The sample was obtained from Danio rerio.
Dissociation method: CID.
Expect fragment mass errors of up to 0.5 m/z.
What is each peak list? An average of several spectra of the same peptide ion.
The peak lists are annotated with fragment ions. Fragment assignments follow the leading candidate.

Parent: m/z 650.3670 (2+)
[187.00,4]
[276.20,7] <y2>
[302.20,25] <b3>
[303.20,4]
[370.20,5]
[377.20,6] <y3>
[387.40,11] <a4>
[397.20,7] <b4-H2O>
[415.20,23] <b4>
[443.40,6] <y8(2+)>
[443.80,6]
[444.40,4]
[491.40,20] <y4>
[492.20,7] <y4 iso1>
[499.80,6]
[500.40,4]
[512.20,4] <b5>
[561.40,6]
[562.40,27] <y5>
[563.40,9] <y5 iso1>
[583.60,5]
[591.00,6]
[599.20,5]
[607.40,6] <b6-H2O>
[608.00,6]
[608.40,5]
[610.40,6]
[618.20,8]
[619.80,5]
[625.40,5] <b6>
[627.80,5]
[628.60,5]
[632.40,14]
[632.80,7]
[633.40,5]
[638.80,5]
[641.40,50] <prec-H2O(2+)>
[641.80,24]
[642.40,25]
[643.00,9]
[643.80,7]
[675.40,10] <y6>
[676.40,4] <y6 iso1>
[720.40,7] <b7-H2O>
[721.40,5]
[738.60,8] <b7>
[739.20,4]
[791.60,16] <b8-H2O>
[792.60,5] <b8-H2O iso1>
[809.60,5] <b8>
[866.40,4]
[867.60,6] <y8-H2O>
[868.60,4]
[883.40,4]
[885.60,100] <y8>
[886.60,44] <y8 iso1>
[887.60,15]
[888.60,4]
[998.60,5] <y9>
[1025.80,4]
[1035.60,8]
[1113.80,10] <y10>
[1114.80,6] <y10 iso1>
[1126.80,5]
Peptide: SVDLPILANTTR
ID confidence: confident
Formula: C56H98N16O19; Monoisotopic mass: 1298.7194 Da; Explained intensity: 64%; Cleavages seen: 9 of 11